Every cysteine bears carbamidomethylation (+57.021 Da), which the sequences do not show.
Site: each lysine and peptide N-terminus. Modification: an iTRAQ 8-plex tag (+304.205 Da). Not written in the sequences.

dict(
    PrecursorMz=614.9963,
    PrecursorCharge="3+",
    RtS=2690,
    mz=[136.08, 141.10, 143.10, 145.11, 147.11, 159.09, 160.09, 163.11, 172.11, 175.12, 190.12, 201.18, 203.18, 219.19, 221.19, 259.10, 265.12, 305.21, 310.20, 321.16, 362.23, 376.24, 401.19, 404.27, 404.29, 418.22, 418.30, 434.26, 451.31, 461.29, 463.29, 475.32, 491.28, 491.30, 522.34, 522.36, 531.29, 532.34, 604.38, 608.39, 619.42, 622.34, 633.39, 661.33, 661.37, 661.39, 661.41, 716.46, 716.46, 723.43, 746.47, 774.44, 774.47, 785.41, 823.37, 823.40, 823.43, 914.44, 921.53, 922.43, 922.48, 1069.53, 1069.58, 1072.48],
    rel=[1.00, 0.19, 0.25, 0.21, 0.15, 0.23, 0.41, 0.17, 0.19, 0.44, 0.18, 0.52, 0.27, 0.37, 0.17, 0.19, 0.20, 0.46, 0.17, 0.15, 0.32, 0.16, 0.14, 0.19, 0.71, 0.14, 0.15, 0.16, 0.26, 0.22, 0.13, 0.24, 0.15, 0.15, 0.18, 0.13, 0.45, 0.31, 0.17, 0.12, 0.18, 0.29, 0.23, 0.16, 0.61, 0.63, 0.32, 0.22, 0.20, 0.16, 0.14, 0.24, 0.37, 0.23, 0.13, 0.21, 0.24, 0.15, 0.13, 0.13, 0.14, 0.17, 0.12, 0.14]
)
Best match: VQELFVYEINER
Confidence: confident
Also possible: none found
Calculated monoisotopic mass: 1841.9830 Da
Explained intensity: 33%
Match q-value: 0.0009
From protein: allene-oxide cyclase (Ahy_B05g076496, A0A444Z3D7)
Position in protein: 39-50
Protein's organism: Arachis hypogaea
Observed mass: 1841.967 Da
Order taken from the database: Y7-E8, I9-E11
Labelled peaks: 136.08: imm(Y), 175.12: y1+, 305.21: cleaved tag, 404.29: b1+, 531.29: y4+, 532.34: b2+, 633.39: a3+, 661.39: b3+, 774.47: b4+, 823.40: y6+, 921.53: b5+, 922.48: y7+, 1069.53: y8+

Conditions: Origin (species): Arachis hypogaea. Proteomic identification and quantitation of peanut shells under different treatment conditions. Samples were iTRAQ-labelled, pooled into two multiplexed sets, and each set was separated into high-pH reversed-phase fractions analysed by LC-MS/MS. Sample conditions: run type: fraction series; material: shell; extract: high-pH reversed-phase peptide fraction; itraq channels: mixed treatment conditions. Peptides were generated by digestion with trypsin. Instrument of acquisition: TripleTOF 5600.